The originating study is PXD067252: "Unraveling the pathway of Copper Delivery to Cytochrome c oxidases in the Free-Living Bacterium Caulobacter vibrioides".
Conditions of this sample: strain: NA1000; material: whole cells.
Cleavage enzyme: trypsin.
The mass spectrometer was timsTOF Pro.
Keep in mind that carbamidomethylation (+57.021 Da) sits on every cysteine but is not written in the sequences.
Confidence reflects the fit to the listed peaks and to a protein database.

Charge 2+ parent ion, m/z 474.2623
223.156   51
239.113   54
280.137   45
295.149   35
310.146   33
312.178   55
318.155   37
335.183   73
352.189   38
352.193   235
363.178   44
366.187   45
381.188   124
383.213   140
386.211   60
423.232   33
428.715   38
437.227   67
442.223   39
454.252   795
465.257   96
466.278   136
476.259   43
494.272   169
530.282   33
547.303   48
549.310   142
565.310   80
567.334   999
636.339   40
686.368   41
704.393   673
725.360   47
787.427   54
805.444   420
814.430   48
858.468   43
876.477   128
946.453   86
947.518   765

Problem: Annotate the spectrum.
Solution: 239.113 int(TH), 295.149 y(2)-NH3, 312.178 y(2), 363.178 b(4)-H2O, 366.187 y(3)-NH3, 381.188 b(4), 383.213 y(3), 423.232 int(ATHL), 437.227 y(4)-NH3, 454.252 y(4), 465.257 precursor-H2O++, 466.278 a(5), 476.259 b(5)-H2O, 494.272 b(5), 547.303 b(6)-H2O, 565.310 b(6), 567.334 y(5), 636.339 b(7), 704.393 y(6), 787.427 y(7)-H2O, 805.444 y(7), 858.468 y(8)-H2O, 876.477 y(8), 947.518 precursor

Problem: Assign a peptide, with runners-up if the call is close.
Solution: AATHLAAHR
How sure: 99%

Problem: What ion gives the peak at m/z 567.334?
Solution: m/z 567.334 corresponds to y(5), i.e. the last 5 residues (LAAHR), charge 1+.